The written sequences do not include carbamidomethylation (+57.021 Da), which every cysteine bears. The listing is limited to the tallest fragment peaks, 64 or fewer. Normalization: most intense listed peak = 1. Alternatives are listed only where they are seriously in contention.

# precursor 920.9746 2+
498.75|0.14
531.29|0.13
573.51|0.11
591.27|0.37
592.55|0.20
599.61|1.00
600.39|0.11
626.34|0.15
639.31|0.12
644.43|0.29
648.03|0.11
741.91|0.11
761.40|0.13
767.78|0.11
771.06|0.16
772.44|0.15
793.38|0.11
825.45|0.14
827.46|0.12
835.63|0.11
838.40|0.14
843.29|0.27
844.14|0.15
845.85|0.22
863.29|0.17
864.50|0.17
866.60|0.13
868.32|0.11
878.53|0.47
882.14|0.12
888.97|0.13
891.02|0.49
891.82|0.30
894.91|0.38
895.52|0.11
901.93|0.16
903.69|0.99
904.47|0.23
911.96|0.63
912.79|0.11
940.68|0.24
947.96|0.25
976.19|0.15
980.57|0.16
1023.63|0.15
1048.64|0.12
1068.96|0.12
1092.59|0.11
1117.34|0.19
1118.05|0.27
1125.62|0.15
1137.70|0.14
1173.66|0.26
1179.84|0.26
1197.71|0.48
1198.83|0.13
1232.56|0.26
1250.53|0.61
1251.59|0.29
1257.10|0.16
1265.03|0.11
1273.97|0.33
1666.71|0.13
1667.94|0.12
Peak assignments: 591.27 [y4]; 793.38 [y6 +SD]; 940.68 [y7 +F]; 1197.71 [y9 +KE]; 599.61 [y9^2]; 741.91 [y12^2 +GLD]; 644.43 [b7]; 772.44 [b8 +K]; 1048.64 [b10 +EF]; 1250.53 [b12 +SD]; 1666.71 [b15 +IFR]; 573.51 [y4-H2O]; 626.34 [b7-H2O]; 1232.56 [b12-H2O]; 911.96 [parent-H2O^2]; 1198.83 [y9 13C]; 1251.59 [b12 13C]
Possible sequences:
  MGIGGLDKEFSDIFRR - 0.90
Mods: none
Molecular formula: C81H129N23O24S
Calculated monoisotopic mass: 1839.9302 Da
Error: +2.4 ppm
Protein match: Vesicle-fusing ATPase (Nsf, Q9QUL6)

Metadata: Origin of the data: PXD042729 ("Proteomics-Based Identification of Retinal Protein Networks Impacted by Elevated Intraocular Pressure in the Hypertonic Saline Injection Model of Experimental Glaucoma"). Sample species: Rattus norvegicus. Sample details: strain: Brown Norway; material: retina. Protease: trypsin. Run on LTQ Orbitrap Velos. MS2 resolution: low (0.5 m/z tolerance).